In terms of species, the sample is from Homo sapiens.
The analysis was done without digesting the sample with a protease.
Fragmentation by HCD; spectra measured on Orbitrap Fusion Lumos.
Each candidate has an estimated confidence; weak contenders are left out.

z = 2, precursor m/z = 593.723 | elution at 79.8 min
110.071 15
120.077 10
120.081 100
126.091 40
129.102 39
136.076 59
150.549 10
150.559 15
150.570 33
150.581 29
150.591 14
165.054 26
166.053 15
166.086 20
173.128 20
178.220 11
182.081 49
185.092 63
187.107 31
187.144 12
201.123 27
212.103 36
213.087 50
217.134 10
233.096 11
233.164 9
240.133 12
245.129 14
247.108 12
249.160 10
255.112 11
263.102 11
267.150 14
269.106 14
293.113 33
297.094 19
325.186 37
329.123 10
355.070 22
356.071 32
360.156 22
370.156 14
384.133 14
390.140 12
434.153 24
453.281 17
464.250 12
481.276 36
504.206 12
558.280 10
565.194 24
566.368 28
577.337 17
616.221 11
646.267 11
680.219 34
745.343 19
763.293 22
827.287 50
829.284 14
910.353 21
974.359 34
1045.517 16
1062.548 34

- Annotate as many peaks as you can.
  y1 +M(+15.99) at 166.05 | y2 +M at 297.09 | y3 +H at 434.15 | y4 +M at 565.19 | y5 +D at 680.22 | y6 +F at 827.29 | y7 +F at 974.36 | b2 +DP at 213.09 | b3 +F at 360.16 | y2-CH4SO at 233.10 | y3-CH4SO at 370.16 | y5-CH4SO at 616.22 | y6-CH4SO at 763.29 | y7-CH4SO at 910.35 | a2 at 185.09 | internal-DMH at 384.13 | imm. H at 110.07 | imm. F at 120.08

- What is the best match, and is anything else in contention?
  DPFFDMHMM(+15.99)
Estimated probability: 95%
Lower-ranked matches: DPFFDMHM(+15.99)M, 5%

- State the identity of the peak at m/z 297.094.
  That's y2 at m/z 297.094, in other words the last 2 residues (MM), charge 1+.

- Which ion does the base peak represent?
  The ion imm. F accounts for m/z 120.081: the immonium ion of phenylalanine.

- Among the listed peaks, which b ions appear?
  b2 and b3.

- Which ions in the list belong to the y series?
  y1, y2, y3, y4, y5, y6 and y7.